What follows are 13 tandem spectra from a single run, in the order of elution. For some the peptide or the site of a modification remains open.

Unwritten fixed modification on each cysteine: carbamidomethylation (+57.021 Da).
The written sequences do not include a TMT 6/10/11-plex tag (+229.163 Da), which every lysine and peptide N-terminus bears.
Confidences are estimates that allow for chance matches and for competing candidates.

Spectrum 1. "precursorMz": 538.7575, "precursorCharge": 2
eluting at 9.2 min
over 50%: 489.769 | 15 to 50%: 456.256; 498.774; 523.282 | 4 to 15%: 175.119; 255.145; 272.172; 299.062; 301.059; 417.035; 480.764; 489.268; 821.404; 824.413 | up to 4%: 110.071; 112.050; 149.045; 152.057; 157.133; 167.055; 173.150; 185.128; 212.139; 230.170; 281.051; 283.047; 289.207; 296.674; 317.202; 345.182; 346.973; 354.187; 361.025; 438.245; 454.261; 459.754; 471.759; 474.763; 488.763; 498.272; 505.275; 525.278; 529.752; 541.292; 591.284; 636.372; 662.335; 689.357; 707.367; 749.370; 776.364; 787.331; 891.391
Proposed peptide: SHS(ph)PSPR
Certainty: fairly high
Not ruled out: none found
PTMs: phosphorylation on S3 | Neutral mass: 1075.500 Da
Fragment ions: 489.769 precursor-H3PO4++; 523.282 b3-H3PO4+; 456.256 y4+; 272.172 y2+; 255.145 y2-NH3+; 175.119 y1+; 230.170 intact tag; 317.202 b1+; 707.367 b5-H3PO4+; 662.335 y6-H3PO4+; 454.261 b2+; 438.245 y4-H2O+; 525.278 y5-H3PO4+; 787.331 b5-H2O+; 110.071 immonium H; 354.187 b5-H3PO4++; 289.207 a1+; 529.752 precursor-H2O++

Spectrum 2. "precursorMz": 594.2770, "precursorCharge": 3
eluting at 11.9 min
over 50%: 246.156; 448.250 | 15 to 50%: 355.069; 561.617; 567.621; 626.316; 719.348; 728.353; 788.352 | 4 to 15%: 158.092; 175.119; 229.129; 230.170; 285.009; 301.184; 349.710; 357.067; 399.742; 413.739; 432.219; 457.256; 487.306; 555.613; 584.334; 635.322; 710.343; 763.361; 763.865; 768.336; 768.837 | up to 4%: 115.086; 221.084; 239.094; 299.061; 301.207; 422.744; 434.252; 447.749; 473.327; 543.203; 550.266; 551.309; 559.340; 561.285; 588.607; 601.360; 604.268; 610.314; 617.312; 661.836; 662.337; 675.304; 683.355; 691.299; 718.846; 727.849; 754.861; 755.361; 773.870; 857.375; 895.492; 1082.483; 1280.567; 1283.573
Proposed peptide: AGSRPQS(ph)PSGDADAR
Certainty: high
Not ruled out: none found
PTMs: phosphorylation on S7 | Neutral mass: 1779.809 Da
Fragment ions: 246.156 y2+; 448.250 b7-H3PO4++; 719.348 b13-H3PO4++; 561.617 precursor-H3PO4+++; 788.352 y8+; 626.316 b11-H3PO4++; 175.119 y1+; 432.219 y4+; 584.334 b4-NH3+; 413.739 b6++; 768.837 b13++ isotope; 230.170 intact tag; 768.336 b13++; 301.184 b4++; 349.710 b5++; 229.129 y2-NH3+; 158.092 y1-NH3+; 675.304 b11++; 604.268 y6+; 601.360 b4+; 588.607 precursor-NH3+++; 857.375 y9-H3PO4+; 301.207 b1+; 691.299 y7+; 895.492 b7-H3PO4+; 755.361 b14-H3PO4++ isotope; 662.337 b12-H3PO4++ isotope; 754.861 b14-H3PO4++; 1082.483 y11-H3PO4+; 543.203 internal PSGDAD; 661.836 b12-H3PO4++

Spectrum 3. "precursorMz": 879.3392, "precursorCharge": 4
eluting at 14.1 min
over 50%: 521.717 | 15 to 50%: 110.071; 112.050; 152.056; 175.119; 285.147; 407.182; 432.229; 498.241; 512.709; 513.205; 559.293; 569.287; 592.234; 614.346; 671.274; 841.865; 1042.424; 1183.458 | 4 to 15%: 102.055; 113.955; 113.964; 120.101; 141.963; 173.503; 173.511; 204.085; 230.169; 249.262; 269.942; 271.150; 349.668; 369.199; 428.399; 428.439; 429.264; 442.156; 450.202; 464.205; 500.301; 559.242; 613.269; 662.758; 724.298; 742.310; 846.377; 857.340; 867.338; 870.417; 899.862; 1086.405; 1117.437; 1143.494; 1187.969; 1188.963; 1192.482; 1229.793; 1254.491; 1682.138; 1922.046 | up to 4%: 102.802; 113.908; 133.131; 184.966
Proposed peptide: SDHEDNDPSDVDQHS(ph)GSEAPNDDEDEGHR
Certainty: low
Not ruled out: SDHEDNDPSDVDQHSGS(ph)EAPNDDEDEGHR (low)
The doubt is over which residue is modified.
Neutral mass: 3513.328 Da
Fragment ions (best match): 521.717 b7++; 1183.458 y10+; 407.182 b5++; 1042.424 b7+; 432.229 b2+; 513.205 b7-NH3++; 592.234 y10++; 569.287 b3+; 512.709 b7-H2O++; 671.274 b10++; 498.241 y4+; 110.071 immonium H; 285.147 b3++; 175.119 y1+; 857.340 y7+; 867.338 y16-H3PO4++; 742.310 y6+; 1086.405 y9+; 369.199 y3+; 613.269 y5+; 349.668 b4++; 464.205 b6++; 1254.491 y11+; 1187.969 y22-H3PO4++; 102.055 immonium E; 662.758 b10-NH3++; 724.298 y6-H2O+; 442.156 internal DNDP; 230.169 intact tag
Likely also present: GAAANPENEDQQQR [z=2] - 429.264 b3+; 500.301 b4+; 559.293 y4+; 614.346 b5+; 1143.494 y9+

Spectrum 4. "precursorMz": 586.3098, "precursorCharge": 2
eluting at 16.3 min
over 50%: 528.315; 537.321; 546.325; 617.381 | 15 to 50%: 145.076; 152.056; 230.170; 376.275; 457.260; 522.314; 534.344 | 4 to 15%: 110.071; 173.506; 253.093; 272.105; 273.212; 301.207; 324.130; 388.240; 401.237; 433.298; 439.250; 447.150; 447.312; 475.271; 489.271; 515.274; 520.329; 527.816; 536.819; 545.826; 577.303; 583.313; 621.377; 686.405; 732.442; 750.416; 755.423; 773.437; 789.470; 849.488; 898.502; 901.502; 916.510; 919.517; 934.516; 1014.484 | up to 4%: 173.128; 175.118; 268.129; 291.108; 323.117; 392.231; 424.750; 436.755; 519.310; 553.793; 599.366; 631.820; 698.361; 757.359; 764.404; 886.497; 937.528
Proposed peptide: ASS(ph)PSGK
Certainty: high
Not ruled out: none found
PTMs: phosphorylation on S3 | Neutral mass: 1170.605 Da
Fragment ions: 537.321 precursor-H3PO4++; 617.381 y4+; 457.260 b3-H3PO4+; 230.170 intact tag; 376.275 y1+; 301.207 b1+; 577.303 precursor-H2O++; 433.298 y2+; 273.212 a1+; 773.437 y6-H3PO4+; 388.240 b2+; 686.405 y5-H3PO4+; 520.329 y3+; 698.361 b6-H3PO4+; 599.366 y4-H2O+

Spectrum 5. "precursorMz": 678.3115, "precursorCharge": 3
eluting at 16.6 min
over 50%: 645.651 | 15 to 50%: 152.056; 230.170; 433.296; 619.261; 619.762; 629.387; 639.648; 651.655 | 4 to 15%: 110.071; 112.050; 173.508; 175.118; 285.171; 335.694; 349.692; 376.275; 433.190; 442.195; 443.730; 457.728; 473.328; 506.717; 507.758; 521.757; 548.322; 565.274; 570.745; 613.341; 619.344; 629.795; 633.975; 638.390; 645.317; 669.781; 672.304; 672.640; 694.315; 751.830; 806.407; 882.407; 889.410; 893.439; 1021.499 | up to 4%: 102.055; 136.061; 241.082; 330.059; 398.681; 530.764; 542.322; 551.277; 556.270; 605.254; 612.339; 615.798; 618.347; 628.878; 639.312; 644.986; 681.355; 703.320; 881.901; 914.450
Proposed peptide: GRGS(ph)ESEQSEEDGK
Certainty: high
Not ruled out: none found
PTMs: phosphorylation on S4 | Neutral mass: 2031.913 Da
Fragment ions: 645.651 precursor-H3PO4+++; 433.296 y2+; 230.170 intact tag; 349.692 b5-H3PO4++; 285.171 b4-H3PO4++; 548.322 y3+; 893.439 y6+; 521.757 b8-H3PO4++; 751.830 b12-H3PO4++; 376.275 y1+; 506.717 b7++; 457.728 b7-H3PO4++; 806.407 y5+; 629.795 b10-H3PO4++; 672.640 precursor-NH3+++; 570.745 b8++; 433.190 b6-H2O++; 565.274 b9-H3PO4++; 1021.499 y7+; 694.315 b11-H3PO4++; 442.195 b6++; 672.304 precursor-H2O+++; 669.781 b10-H2O++; 605.254 b9-H2O++; 102.055 immonium E; 398.681 b5++; 914.450 b7-H3PO4+

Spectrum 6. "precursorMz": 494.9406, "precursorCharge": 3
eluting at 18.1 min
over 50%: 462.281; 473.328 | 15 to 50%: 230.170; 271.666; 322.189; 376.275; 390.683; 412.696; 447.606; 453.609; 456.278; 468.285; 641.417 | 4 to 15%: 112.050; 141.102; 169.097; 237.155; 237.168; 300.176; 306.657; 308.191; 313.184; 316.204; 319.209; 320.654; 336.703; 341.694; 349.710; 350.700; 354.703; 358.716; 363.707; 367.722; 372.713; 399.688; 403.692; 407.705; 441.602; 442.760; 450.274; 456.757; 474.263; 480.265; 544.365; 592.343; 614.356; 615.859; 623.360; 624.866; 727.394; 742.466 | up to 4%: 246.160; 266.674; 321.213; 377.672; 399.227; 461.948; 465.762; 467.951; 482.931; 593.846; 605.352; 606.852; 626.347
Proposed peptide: SRS(ph)TTPAPK
Certainty: fairly high
Not ruled out: none found
PTMs: phosphorylation on S3 | Neutral mass: 1481.800 Da
Fragment ions: 473.328 y2+; 462.281 precursor-H3PO4+++; 641.417 y4+; 412.696 b5-H2O++; 271.666 b3-H3PO4++; 376.275 y1+; 230.170 intact tag; 456.278 b2-NH3+; 322.189 b4-H3PO4++; 237.168 y2++; 237.155 b2++; 544.365 y3+; 320.654 b3++; 372.713 b5-H3PO4++; 169.097 internal PA; 456.757 b7-H3PO4++; 141.102 internal PA-CO; 742.466 y5+; 321.213 y4++

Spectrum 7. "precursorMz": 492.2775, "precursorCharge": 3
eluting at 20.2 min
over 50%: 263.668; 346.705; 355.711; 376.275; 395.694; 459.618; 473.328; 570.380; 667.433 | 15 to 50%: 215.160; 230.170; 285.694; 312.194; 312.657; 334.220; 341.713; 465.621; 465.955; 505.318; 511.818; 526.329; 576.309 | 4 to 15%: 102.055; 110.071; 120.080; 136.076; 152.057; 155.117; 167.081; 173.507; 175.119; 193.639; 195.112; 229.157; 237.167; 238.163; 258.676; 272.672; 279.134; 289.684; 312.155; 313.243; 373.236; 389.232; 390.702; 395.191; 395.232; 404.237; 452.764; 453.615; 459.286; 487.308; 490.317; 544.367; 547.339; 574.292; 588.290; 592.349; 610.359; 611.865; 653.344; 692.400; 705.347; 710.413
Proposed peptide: RAS(ph)PSPPPK
Certainty: high
Not ruled out: none found
PTMs: phosphorylation on S3 | Neutral mass: 1473.811 Da
Fragment ions: 263.668 b3-H3PO4++; 473.328 y2+; 376.275 y1+; 459.618 precursor-H3PO4+++; 570.380 y3+; 395.694 b5-H2O++; 667.433 y4+; 355.711 b5-H3PO4++; 230.170 intact tag; 285.694 y3++; 334.220 y4++; 526.329 b3-H3PO4+; 312.194 b4-H3PO4++; 312.657 b3++; 404.237 b6-H3PO4++; 710.413 b5-H3PO4+; 193.639 b1++; 452.764 b7-H3PO4++; 237.167 y2++; 229.157 b2++; 195.112 internal PP

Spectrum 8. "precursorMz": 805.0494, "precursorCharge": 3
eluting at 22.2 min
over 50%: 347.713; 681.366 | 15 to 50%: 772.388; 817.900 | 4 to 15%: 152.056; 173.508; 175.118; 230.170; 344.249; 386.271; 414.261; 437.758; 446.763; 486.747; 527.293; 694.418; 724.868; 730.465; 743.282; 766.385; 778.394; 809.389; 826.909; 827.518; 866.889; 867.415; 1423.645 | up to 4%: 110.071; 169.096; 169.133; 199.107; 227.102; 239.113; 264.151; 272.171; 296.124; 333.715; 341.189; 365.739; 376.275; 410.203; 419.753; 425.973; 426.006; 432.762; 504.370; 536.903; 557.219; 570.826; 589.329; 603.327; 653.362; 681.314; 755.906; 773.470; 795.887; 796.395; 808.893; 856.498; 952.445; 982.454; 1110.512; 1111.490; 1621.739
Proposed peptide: RPQT(ph)PTPSEQDADPGPASPR
Certainty: high
Not ruled out: none found
PTMs: phosphorylation on T4 | Neutral mass: 2412.126 Da
Fragment ions: 681.366 y7+; 347.713 b4-H3PO4++; 817.900 b13-H3PO4++; 772.388 precursor-H3PO4+++; 694.418 b4-H3PO4+; 486.747 b6-H2O++; 386.271 b1+; 230.170 intact tag; 866.889 b13++; 724.868 b11-H3PO4++; 778.394 y8-H2O+; 1423.645 y14+; 446.763 b6-H3PO4++; 175.118 y1+; 527.293 y5+; 603.327 b9-H3PO4++; 796.395 y8+; 341.189 y7++; 1110.512 y11+; 169.096 internal PA; 1621.739 y16+; 410.203 internal PGPAS; 199.107 internal PT; 1111.490 b19-NH3++; 982.454 y10+; 272.171 y2+; 557.219 internal PSEQD; 264.151 y5++

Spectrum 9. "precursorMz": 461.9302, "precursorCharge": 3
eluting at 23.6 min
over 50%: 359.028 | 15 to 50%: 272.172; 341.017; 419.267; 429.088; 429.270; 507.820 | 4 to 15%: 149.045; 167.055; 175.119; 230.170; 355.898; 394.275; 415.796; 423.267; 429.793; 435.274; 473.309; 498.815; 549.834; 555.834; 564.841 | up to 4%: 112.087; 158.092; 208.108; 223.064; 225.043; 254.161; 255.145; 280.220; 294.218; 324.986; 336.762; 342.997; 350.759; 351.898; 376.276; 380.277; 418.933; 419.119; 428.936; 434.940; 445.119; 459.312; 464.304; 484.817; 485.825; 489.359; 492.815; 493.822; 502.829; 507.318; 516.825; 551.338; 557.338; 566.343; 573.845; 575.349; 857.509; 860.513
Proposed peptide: KLSASS(ph)PR
Certainty: fairly high
Not ruled out: none found
PTMs: phosphorylation on S6 | Neutral mass: 1382.769 Da
Fragment ions: 272.172 y2+; 429.270 precursor-H3PO4+++; 507.820 b6-H3PO4++; 175.119 y1+; 394.275 b3++; 429.793 b4++; 230.170 intact tag; 473.309 b5++; 255.145 y2-NH3+; 294.218 b1++; 350.759 b2++; 464.304 b5-H2O++; 254.161 y2-H2O+; 158.092 y1-NH3+; 112.087 immonium R-NH3

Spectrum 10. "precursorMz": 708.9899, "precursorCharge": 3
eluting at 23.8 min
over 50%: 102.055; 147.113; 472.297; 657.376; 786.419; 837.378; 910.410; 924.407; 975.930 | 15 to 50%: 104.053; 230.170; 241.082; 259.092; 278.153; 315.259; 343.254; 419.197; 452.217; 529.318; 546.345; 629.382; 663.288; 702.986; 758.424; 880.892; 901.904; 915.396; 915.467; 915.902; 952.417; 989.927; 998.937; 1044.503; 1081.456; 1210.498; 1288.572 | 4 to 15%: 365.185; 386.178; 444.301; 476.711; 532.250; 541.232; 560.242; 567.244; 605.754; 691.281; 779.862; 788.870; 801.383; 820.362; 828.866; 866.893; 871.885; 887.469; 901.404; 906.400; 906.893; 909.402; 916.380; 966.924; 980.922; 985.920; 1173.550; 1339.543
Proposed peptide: EQVAEETS(ph)GDS(ph)KAR
Certainty: low
Not ruled out: EQVAEET(ph)SGDS(ph)KAR (very low); EQVAEET(ph)S(ph)GDSKAR (very low)
The doubt is over which residue is modified.
Neutral mass: 2123.948 Da
Fragment ions (best match): 657.376 b4+; 786.419 b5+; 975.930 b13++; 102.055 immonium E; 230.170 intact tag; 915.467 b6+; 702.986 precursor-H2O+++; 629.382 a4+; 1210.498 y8+; 758.424 a5+; 966.924 b13-H2O++; 605.754 y8++; 887.469 a6+; 1339.543 y9+

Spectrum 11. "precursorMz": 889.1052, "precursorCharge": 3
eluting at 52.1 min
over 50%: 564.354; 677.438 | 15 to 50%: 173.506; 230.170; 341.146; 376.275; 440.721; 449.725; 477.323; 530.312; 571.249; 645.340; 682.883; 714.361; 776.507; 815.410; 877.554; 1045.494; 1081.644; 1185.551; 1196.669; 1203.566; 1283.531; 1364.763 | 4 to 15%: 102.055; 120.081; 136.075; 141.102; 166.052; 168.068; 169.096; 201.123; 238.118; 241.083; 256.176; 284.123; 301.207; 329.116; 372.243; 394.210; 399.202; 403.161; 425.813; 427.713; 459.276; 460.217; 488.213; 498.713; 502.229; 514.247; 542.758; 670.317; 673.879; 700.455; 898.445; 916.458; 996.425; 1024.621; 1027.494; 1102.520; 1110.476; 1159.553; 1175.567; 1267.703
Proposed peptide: AASADS(ph)TTEGTPADGFTVLSTK
Certainty: fairly high
Not ruled out: AASADST(ph)TEGTPADGFTVLSTK (very low)
The doubt is over which residue is modified.
PTMs: phosphorylation on S6 | Neutral mass: 2664.294 Da
Fragment ions (best match): 677.438 y4+; 564.354 y3+; 376.275 y1+; 877.554 y6+; 477.323 y2+; 645.340 b5+; 682.883 y11++; 1196.669 y9+; 776.507 y5+; 815.410 b7-H3PO4+; 230.170 intact tag; 1081.644 y8+; 1364.763 y11+; 1283.531 b11-H2O+; 1045.494 b9-H3PO4+; 714.361 b6-H3PO4+; 530.312 b4+; 1203.566 b11-H3PO4+; 341.146 internal PADG; 372.243 b2+; 1024.621 y7+; 120.081 immonium F; 169.096 internal PA; 284.123 internal PAD; 916.458 b8-H3PO4+; 1102.520 b10-H3PO4+; 141.102 internal PA-CO; 488.213 internal PADGF; 1267.703 y10+; 996.425 b8-H2O+; 301.207 b1+; 673.879 y11-H2O++; 459.276 b3+; 201.123 internal TV; 102.055 immonium E

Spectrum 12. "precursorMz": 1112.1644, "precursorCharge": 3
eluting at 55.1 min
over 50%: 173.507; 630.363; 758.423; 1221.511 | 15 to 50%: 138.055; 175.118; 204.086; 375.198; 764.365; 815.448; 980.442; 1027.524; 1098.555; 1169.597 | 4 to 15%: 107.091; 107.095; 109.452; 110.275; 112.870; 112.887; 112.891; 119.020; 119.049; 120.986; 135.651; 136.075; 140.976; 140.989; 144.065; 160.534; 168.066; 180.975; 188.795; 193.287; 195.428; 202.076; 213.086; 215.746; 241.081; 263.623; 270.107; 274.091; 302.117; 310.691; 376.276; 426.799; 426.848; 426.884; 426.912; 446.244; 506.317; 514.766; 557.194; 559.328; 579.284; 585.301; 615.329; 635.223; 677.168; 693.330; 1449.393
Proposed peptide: ESLAQGPDAATTDELSSLGS(ph)DSEANGFAER
Certainty: fairly high
Not ruled out: none found
PTMs: phosphorylation on S20 | Neutral mass: 3333.471 Da
Fragment ions: 758.423 b5+; 1221.511 y12-H3PO4+; 630.363 b4+; 1169.597 b10+; 764.365 y7+; 980.442 y9+; 175.118 y1+; 1027.524 b8+; 815.448 b6+; 375.198 y3+; 1098.555 b9+; 213.086 internal PD; 579.284 y5+; 559.328 b3+; 270.107 internal GPD; 693.330 y6+; 446.244 b2+

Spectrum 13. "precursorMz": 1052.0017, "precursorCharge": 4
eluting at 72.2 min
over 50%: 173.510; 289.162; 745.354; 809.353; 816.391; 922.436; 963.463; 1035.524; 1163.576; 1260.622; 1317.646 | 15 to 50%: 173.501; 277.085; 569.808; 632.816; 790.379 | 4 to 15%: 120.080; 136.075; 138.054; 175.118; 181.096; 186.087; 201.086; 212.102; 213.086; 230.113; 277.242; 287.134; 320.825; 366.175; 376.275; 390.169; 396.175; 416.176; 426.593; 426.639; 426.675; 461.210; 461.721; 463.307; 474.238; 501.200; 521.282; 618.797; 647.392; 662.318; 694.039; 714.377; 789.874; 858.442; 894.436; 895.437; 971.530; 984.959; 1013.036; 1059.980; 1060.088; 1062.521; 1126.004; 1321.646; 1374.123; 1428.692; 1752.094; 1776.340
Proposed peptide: EDSTM(ox)ILQTGQEIM(ox)ELDTSGFATQGPTVFAGNIGDNR
Certainty: fairly high
Not ruled out: none found
PTMs: oxidation on M5 and oxidation on M14 | Neutral mass: 4203.978 Da
Fragment ions: 963.463 y9+; 809.353 b5+; 922.436 b6+; 1035.524 b7+; 1163.576 b8+; 745.354 y7+; 289.162 y2+; 1260.622 y12+; 816.391 y8+; 1317.646 y13+; 277.085 internal M(ox)E; 120.080 immonium F; 858.442 b6-CH4SO+; 390.169 internal EIM(ox); 461.210 y4+; 1428.692 y14-NH3+; 186.087 internal GQ; 474.238 b2+; 662.318 b4+; 230.113 internal QT; 212.102 internal QT-H2O; 894.436 a6+; 287.134 internal QTG; 1321.646 b10+; 1062.521 y10+; 416.176 internal TGQE; 175.118 y1+

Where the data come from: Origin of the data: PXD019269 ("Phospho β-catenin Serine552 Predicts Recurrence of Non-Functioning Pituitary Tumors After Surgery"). The sample was taken from Homo sapiens. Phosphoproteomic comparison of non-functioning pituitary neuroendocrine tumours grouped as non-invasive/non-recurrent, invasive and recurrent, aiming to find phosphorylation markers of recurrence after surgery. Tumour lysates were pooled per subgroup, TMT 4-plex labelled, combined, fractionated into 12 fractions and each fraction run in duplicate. The sample: material: pituitary tumour tissue; clinical group: non-functioning pituitary tumour; extract: TiO2 phosphopeptide enrichment; tmt channels: non-invasive/non-recurrent (126), invasive (127, 129), recurrent (130); fraction: bRPLC fraction 2. Digestion enzyme: trypsin. Instrument used: LTQ Orbitrap. Fragmentation used: HCD.